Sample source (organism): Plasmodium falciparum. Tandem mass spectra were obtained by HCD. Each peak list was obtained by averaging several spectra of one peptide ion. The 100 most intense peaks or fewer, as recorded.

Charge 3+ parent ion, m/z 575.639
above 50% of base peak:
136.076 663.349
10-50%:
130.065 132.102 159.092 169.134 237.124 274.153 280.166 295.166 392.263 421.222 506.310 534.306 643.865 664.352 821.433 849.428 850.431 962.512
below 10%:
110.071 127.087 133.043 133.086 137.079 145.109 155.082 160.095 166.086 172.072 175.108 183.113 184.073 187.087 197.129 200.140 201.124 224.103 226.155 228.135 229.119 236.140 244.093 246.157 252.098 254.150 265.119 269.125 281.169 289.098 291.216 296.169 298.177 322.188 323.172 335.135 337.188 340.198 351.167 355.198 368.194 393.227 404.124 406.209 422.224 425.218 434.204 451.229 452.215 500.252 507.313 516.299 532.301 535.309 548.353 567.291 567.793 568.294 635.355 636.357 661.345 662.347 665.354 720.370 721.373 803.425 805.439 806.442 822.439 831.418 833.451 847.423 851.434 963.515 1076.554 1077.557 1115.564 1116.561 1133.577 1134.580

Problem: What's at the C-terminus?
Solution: Residue: leucine or isoleucine (L/I).

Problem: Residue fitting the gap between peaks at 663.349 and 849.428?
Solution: Gap of 186.079 observed, consistent with residue mass 186.079 for tryptophan (W).

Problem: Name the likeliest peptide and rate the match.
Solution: [+144.1021]-EFLEWINGPVTYL
Conf.: very strong, 99%
Runners-up: none in contention

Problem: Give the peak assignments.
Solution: 127.087 -> GP-CO internal | 132.102 -> y1 | 136.076 -> imm(Y) | 137.079 -> imm(Y) isotope | 145.109 -> whole tag | 155.082 -> GP internal | 159.092 -> imm(W) | 160.095 -> imm(W) isotope | 169.134 -> PV-CO internal | 172.072 -> NG internal | 183.113 -> VT-H2O internal | 197.129 -> PV internal | 200.140 -> IN-CO internal | 201.124 -> VT internal | 228.135 -> IN internal | 237.124 -> TY-CO internal | 246.157 -> a1 | 254.150 -> GPV internal | 265.119 -> TY internal | 269.125 -> NGP internal | 274.153 -> b1 | 280.166 -> PVT-H2O internal | 281.169 -> PVT-H2O internal isotope | 295.166 -> y2 | 296.169 -> y2 isotope | 298.177 -> PVT internal | 355.198 -> GPVT internal | 368.194 -> NGPV internal | 393.227 -> a2 | 421.222 -> b2 | 422.224 -> b2 isotope | 506.310 -> a3 | 507.313 -> a3 isotope | 516.299 -> b3-H2O | 534.306 -> b3 | 535.309 -> b3 isotope | 635.355 -> a4 | 636.357 -> a4 isotope | 663.349 -> b4 | 664.352 -> b4 isotope | 665.354 -> b4 2nd isotope | 821.433 -> a5 | 822.439 -> a5 isotope | 831.418 -> b5-H2O | 849.428 -> b5 | 850.431 -> b5 isotope | 851.434 -> b5 2nd isotope | 962.512 -> b6 | 963.515 -> b6 isotope | 1076.554 -> b7 | 1077.557 -> b7 isotope | 1115.564 -> b8-H2O | 1116.561 -> b8-H2O isotope | 1133.577 -> b8 | 1134.580 -> b8 isotope